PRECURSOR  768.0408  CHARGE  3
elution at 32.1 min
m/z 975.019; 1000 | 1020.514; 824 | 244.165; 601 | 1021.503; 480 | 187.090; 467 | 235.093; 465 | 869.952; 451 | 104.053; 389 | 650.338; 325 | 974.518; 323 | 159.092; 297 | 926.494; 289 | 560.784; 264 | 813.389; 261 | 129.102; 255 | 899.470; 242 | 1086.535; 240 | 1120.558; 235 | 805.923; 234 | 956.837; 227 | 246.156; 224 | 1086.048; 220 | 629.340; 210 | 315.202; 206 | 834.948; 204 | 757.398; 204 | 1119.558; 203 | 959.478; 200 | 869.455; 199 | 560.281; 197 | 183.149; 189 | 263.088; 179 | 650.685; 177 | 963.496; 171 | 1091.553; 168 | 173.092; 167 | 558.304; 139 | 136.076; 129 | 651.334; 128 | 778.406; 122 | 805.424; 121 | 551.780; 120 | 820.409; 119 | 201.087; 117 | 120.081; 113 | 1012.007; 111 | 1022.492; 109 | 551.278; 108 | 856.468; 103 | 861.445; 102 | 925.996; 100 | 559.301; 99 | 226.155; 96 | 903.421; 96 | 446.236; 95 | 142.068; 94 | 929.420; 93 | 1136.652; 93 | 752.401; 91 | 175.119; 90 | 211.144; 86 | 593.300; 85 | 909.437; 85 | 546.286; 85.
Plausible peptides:
  MMNQELRPETLCVQAGWAPK | 0.99
Mass error: -2.7 ppm
Explained intensity: 38%
Protein match: O-acetylhomoserine/O-acetylserine sulfhydrylase (Amuc_0790, B2UQ89)
Residues: 4-23
Order not fixed by the main ion series: P8-L11, G16-W17, P19-K20
Peak assignments:
m/z 975.019; 1000 "n/a" | 1020.514; 824 "y18^2+" | 244.165; 601 "y2" | 1021.503; 480 "n/a" | 187.090; 467 "n/a" | 235.093; 465 "a2" | 869.952; 451 "n/a" | 104.053; 389 "Imm-M" | 650.338; 325 "n/a" | 974.518; 323 "n/a" | 159.092; 297 "Imm-W" | 926.494; 289 "n/a" | 560.784; 264 "n/a" | 813.389; 261 "n/a" | 129.102; 255 "y1-H2O" | 899.470; 242 "y16^2+" | 1086.535; 240 "n/a" | 1120.558; 235 "n/a" | 805.923; 234 "n/a" | 956.837; 227 "n/a" | 246.156; 224 "n/a" | 1086.048; 220 "y19^2+" | 629.340; 210 "y6" | 315.202; 206 "y3" | 834.948; 204 "y15^2+" | 757.398; 204 "y7" | 1119.558; 203 "n/a" | 959.478; 200 "y9" | 869.455; 199 "n/a" | 560.281; 197 "n/a" | 183.149; 189 "n/a" | 263.088; 179 "b2" | 650.685; 177 "n/a" | 963.496; 171 "y17^2+" | 1091.553; 168 "n/a" | 173.092; 167 "n/a" | 558.304; 139 "y5" | 136.076; 129 "n/a" | 651.334; 128 "n/a" | 778.406; 122 "y14^2+" | 805.424; 121 "n/a" | 551.780; 120 "n/a" | 820.409; 119 "n/a" | 201.087; 117 "n/a" | 120.081; 113 "n/a" | 1012.007; 111 "y18-NH3^2+" | 1022.492; 109 "n/a" | 551.278; 108 "n/a" | 856.468; 103 "y8" | 861.445; 102 "n/a" | 925.996; 100 "n/a" | 559.301; 99 "n/a" | 226.155; 96 "y2-H2O" | 903.421; 96 "b7" | 446.236; 95 "n/a" | 142.068; 94 "n/a" | 929.420; 93 "n/a" | 1136.652; 93 "n/a" | 752.401; 91 "n/a" | 175.119; 90 "n/a" | 211.144; 86 "n/a" | 593.300; 85 "n/a" | 909.437; 85 "n/a" | 546.286; 85 "n/a".
Further peaks fit a co-eluting peptide: AEWYREGKVPLQTLRTPIDYGFAEAR, 4+, precursor 767.40. Ions: y1 175.12, b2 201.09, y2 246.16, y4 446.24, y5 593.30, y7 813.39, b9 1119.56

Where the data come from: The specimen is from Akkermansia muciniphila ATCC BAA-835. The sample: strain: MucT (ATCC BAA-835); material: cells; medium: basal medium; treatment: vehicle control; time: 21 h. Proteolytic enzyme: trypsin. Instrument: Orbitrap Exploris 480 (fragmentation by HCD).